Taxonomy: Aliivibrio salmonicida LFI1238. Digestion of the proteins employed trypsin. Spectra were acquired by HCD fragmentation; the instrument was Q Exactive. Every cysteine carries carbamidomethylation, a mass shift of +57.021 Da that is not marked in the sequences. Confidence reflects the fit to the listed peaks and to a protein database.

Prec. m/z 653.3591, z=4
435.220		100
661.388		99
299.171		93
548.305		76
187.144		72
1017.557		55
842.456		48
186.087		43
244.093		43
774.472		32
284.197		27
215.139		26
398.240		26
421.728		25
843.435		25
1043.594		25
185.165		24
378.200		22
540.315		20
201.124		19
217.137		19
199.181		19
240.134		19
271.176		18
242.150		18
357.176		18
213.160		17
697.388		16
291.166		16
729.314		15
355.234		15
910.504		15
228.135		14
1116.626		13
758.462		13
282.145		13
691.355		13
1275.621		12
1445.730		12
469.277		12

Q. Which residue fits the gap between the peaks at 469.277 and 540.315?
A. Spacing 71.038 -> alanine (A), residue mass 71.037.

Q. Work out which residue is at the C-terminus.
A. That is lysine (K).

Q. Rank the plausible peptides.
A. NALVAALGEDKANNLVDQILLGSGSK
Probability: 99%

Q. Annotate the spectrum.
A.
291.17 → y3+
378.20 → y4+
435.22 → y5+
548.31 → y6+
661.39 → y7+
774.47 → y8+
1017.56 → y10+
1116.63 → y11+
186.09 → b2+
299.17 → b3+
398.24 → b4+
469.28 → b5+
540.32 → b6+
691.36 → b14++
282.15 → b3-NH3+
271.18 → a3+
185.17 → internal LV-CO
213.16 → internal LV
228.14 → internal NL
242.15 → internal QI
244.09 → internal DQ
284.20 → internal ALV
355.23 → internal QIL
357.18 → internal DQI

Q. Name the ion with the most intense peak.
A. It is y5+ at m/z 435.220: the last 5 residues (GSGSK), charge 1+.